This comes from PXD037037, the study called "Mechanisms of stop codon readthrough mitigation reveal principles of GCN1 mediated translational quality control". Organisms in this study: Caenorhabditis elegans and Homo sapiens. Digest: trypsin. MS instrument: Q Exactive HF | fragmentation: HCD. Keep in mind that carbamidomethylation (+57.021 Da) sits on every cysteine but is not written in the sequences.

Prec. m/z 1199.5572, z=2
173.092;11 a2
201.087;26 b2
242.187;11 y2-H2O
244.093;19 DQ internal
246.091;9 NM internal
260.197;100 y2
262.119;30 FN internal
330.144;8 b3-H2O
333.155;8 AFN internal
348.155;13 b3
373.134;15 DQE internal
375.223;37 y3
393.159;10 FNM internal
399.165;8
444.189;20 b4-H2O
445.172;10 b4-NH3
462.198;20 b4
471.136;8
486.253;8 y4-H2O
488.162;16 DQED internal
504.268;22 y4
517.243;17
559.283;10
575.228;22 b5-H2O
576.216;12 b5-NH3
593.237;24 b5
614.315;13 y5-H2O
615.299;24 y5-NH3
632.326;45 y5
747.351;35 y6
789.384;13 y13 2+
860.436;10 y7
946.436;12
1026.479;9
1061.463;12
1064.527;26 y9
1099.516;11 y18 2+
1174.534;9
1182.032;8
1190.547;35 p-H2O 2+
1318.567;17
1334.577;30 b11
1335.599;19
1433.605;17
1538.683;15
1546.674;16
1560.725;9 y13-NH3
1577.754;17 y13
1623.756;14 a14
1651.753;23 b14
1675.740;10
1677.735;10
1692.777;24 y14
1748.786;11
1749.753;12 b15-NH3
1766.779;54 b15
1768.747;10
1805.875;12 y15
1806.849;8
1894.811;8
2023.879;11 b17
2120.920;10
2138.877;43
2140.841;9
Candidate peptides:
* EAFNMIDQNRDGFIDQEDLK (confidence 99%)
Precursor mass error: +3.8 ppm
Intensity explained: 75%
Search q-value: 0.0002
Protein match: Myosin regulatory light chain (mlc-4, Q09510)
Organism: Caenorhabditis elegans